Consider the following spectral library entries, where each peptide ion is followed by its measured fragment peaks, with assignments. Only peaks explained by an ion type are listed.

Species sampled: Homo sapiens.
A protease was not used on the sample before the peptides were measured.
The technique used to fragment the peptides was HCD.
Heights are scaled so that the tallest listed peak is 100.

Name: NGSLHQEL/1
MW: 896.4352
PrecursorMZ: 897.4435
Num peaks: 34
110.07 53 H immonium
132.10 6 y1
172.07 6 b2
223.16 7 int(LH-CO)
231.11 3 a3
251.15 12 int(LH)
258.11 5 int(QE)
259.10 12 b3
266.13 51 int(HQ)
338.18 5 int(SLH)
354.18 15 b4-H2O
371.19 16 y3-H2O
372.19 7 b4
379.21 8 int(LHQ)
389.20 7 y3
466.24 3 int(SLHQ)
481.25 51 a5
492.22 19 b5-NH3
508.25 10 y4-H2O
509.25 91 b5
526.27 100 y4
609.31 9 a6
619.29 8 b6-H2O
620.28 19 b6-NH3
637.31 57 b6
639.35 8 y5
726.38 4 y6
738.35 11 a7
748.34 5 b7-H2O
749.32 14 b7-NH3
766.35 42 b7
783.40 7 y7
879.43 9 p-H2O
880.42 38 p-NH3
Est. probability: 0.99

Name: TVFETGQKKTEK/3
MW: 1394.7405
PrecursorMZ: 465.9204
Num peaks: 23
120.08 19 F immonium
129.10 21 y1-H2O
130.09 4 y1-NH3
147.11 10 y1
173.13 100 a2
183.11 3 b2-H2O
201.12 15 b2
249.12 18 int(FE-CO)
276.16 3 y2
277.12 16 int(FE)
377.20 5 y3
432.24 4 y11+++
451.26 3 y8-H2O++
451.76 5 y8-NH3++
460.26 22 y8++
505.30 5 y4
515.78 5 y9-H2O++
524.79 9 y9++
589.32 11 y10-H2O++
598.32 61 y10++
818.48 9 y7
919.52 16 y8
1048.57 5 y9
Est. probability: 0.99

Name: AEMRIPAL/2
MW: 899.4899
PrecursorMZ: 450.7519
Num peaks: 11
132.10 47 y1
173.09 51 a2
201.09 24 b2
300.19 17 y3
488.23 52 b4
573.32 22 a5
601.31 66 b5
700.42 100 y6
741.41 41 a7
769.40 63 b7
829.47 21 y7
Est. probability: 0.99

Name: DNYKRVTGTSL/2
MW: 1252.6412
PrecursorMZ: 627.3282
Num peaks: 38
132.10 35 y1
136.08 31 Y immonium
189.09 15 int(TS)
201.12 15 y2-H2O
202.08 17 a2
212.07 14 b2-H2O
213.05 16 b2-NH3
219.13 100 y2
230.08 92 b2
359.19 12 y4-H2O
393.14 11 b3
460.24 10 y5-H2O
478.25 11 y5
509.26 29 b9-H2O++
512.80 30 y9++
518.27 20 b9++
552.78 43 b10-H2O++
561.30 13 y10-NH3++
561.78 35 b10++
569.81 62 y10++
618.32 71 p-H2O++
618.82 79 p-NH3++
677.34 20 b5
733.42 54 y7
748.41 16 a6
759.38 9 b6-NH3
776.41 24 b6
849.45 9 a7
859.44 9 b7-H2O
861.52 77 y8
877.45 32 b7
917.45 12 b8-NH3
934.48 29 b8
1017.51 29 b9-H2O
1024.58 47 y9
1035.52 38 b9
1104.54 15 b10-H2O
1122.55 22 b10
Est. probability: 0.99